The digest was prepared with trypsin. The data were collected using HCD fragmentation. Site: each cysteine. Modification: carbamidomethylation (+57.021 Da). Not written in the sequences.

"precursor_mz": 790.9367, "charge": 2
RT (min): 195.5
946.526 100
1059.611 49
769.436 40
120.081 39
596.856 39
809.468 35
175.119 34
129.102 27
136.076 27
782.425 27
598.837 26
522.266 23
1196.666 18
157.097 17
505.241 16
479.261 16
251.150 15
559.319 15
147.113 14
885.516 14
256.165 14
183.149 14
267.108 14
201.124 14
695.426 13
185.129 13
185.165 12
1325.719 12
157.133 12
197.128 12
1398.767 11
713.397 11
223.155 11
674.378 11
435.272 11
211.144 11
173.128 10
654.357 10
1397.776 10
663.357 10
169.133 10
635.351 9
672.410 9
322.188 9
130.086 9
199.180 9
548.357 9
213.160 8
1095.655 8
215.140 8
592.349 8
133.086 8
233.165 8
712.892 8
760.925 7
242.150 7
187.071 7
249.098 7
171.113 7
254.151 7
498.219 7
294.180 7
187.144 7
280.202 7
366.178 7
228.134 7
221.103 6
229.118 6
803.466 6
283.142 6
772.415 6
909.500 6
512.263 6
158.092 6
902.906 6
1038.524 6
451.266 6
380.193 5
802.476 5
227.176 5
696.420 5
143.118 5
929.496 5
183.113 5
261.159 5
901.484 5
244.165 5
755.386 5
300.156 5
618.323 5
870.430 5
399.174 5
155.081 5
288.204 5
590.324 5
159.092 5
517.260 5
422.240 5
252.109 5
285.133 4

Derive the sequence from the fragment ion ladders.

The precursor's neutral mass is 1579.859 Da, given m/z 790.9367 and charge 2+.

y series from the C-terminal end, starting value H2O + H+ (19.018):
y1 175.119: +156.101 = R
y2 322.188: +147.069 = F
y3 435.272: +113.084 = L/I
y4 548.357: +113.085 = L/I
y5 695.426: +147.069 = F
y6 809.468: +114.042 = N
y7 946.526: +137.058 = H
y8 1059.611: +113.085 = L/I
y9 1196.666: +137.055 = H
y10 1325.719: +129.053 = E
Going from the last y ion to the whole peptide (MH+): 255.15 = a stretch that the mass alone does not identify

Reading from the N-terminal end, the b series starts at a proton (1.007):
b(n) 157.097: +156.090 = a gap that may be R, or G + V (this step gives no order)
b(n) 256.165: +99.068 = V
b(n) 522.266: +266.101 = a gap that may be E + H (this step gives no order)
b(n) 635.351: +113.085 = L/I
b(n) 772.415: +137.064 = H

Putting the steps together: [gap 156.090]VEHLHNFLLFR. This is not a full sequence. L stands for leucine or isoleucine, which have the same mass.

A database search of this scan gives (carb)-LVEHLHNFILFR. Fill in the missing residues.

156.090: (carb)-L, 156.090 by calculation
Peptide mass: 1579.862 Da (calculated).

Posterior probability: 99%
Peaks accounted for:
120.08  imm. F
129.10  a1
157.10  b1
158.09  y1-NH3
175.12  y1
199.18  internal-IL-CO
201.12  internal-VE-CO
223.16  internal-HL-CO
227.18  internal-IL
229.12  internal-VE
233.17  internal-FI-CO
249.10  internal-EH-H2O
251.15  internal-HL
252.11  internal-HN
256.17  b2
261.16  internal-FI
267.11  internal-EH
322.19  y2
366.18  internal-VEH
380.19  internal-EHL
435.27  y3
479.26  internal-VEHL
512.26  internal-LHNF
517.26  b8^2
522.27  b4
548.36  y4
590.32  y9-NH3^2
598.84  y9^2
635.35  b5
654.36  y10-H2O^2
663.36  y10^2
695.43  y5
712.89  y11^2
713.40  y11^2 13C
772.42  b6
782.43  parent-NH3^2
809.47  y6
929.50  y7-NH3
946.53  y7
1059.61  y8
1196.67  y9
1325.72  y10